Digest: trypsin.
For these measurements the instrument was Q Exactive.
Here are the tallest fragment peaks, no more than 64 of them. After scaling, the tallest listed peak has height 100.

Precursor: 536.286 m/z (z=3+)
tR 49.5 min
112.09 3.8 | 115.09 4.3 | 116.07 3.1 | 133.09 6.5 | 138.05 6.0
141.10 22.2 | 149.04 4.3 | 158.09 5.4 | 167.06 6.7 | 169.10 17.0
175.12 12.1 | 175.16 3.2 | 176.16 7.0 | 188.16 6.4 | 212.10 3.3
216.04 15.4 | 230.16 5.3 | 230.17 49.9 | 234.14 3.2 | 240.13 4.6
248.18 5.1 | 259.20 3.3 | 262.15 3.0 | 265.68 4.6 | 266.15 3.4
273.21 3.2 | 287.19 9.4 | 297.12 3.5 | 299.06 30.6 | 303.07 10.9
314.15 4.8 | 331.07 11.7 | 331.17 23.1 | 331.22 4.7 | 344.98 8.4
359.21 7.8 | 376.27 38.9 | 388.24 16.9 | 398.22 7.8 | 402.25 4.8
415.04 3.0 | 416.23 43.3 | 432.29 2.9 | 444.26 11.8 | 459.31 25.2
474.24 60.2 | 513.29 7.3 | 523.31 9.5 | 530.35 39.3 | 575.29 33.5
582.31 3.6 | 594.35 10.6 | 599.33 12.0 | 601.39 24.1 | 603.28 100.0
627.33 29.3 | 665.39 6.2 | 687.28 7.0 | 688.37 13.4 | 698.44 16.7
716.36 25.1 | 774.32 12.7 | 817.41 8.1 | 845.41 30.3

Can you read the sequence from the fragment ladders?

The precursor sits at m/z 536.286 with charge 3+, so the neutral mass is 1605.836 Da.

y ladder, read from the C-terminal end, beginning with water plus a proton (19.018):
y1 376.27: +357.25 = K(+229.16)
y2 523.31: +147.04 = M(+15.99)
y3 594.35: +71.04 = A
y4 665.39: +71.04 = A
From the last y ion up to MH+: 941.45 = residues not identified by this step

We read the b series from the N-terminus, starting from a proton (1.007):
b1 359.21: +358.20 = E with the terminal +229.16
b2 474.24: +115.03 = D
b3 603.28: +129.04 = E
b4 716.36: +113.08 = L/I
b5 845.41: +129.05 = E

Between the cleavages of b 845.41 and y 665.39, by the precursor mass: 97.05 = P

Peptide matched to the spectrum: [+229.1629]-EDEIEPAAM[+15.9949]K[+229.1629], computed mass 1605.833 Da. The steps do not tell L from I, so the letters chosen there are not shown by the ladders.

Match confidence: 99%
Marked peaks: b_3 603.28, b_2 474.24, cleaved tag 230.17, y_3-CH4SO 530.35, y_1 376.27, a_3 575.29, b_5 845.41, y_2-CH4SO 459.31, b_4 716.36, y_4-CH4SO 601.39, y_5-CH4SO 698.44, a_4 688.37, y_3 594.35, y_2 523.31, a_5 817.41, b_1 359.21, y_4 665.39, a_1 331.22, PAA internal 240.13